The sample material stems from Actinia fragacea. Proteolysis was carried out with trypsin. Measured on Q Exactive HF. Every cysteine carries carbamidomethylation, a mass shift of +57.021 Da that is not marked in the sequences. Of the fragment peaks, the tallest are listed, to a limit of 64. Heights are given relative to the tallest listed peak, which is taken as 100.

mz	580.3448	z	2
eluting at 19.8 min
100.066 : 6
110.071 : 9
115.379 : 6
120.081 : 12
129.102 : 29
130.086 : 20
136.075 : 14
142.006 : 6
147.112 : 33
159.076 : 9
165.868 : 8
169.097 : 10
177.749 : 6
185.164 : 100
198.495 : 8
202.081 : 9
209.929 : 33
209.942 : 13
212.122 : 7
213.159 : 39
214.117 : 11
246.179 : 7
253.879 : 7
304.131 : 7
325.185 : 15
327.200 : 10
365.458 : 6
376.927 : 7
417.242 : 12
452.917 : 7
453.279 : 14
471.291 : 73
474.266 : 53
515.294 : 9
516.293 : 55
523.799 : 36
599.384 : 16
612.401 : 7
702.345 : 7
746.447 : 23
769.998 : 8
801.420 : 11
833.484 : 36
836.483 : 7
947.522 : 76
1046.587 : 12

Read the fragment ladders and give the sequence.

The precursor m/z of 580.3448 at charge 2+ translates to a neutral mass of 1158.675 Da.

y ions in order from the C-terminus, measured from water plus a proton (19.018):
y1 147.112: +128.094 = K
y2 246.179: +99.067 = V
y 471.291: +225.112 = a gap that fits P + Q (order open)
y 599.384: +128.093 = K
y 746.447: +147.063 = F
y 833.484: +87.037 = S
y 947.522: +114.038 = N
y 1046.587: +99.065 = V
The last y ion falls 113.10 short of MH+, which corresponds to L/I

b ions read from the N-terminal end; the starting point is a proton (1.007):
b2 213.159: +212.152 = a gap that fits L/I + V (order open)
b3 327.200: +114.041 = N

That gives LVNSFK(225.112 Da)VK; these steps do not settle the rest. Read L as L or I.

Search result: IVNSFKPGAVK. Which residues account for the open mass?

225.112: PGA, 225.111 by calculation
Whole peptide: calculated 1158.676 Da, measured 1158.675.

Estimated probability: 99%
Ions assigned: a2+ at 185.164 | y9+ at 947.522 | y5+ at 471.291 | y9++ at 474.266 | b2+ at 213.159 | y10++ at 523.799 | y8+ at 833.484 | y1+ at 147.112 | y1-H2O+ at 129.102 | y7+ at 746.447 | y1-NH3+ at 130.086 | y6+ at 599.384 | int PGAV at 325.185 | immonium F at 120.081 | y10+ at 1046.587 | y8++ at 417.242 | int VN at 214.117 | b3+ at 327.200 | y10-NH3++ at 515.294 | int NS at 202.081 | y2+ at 246.179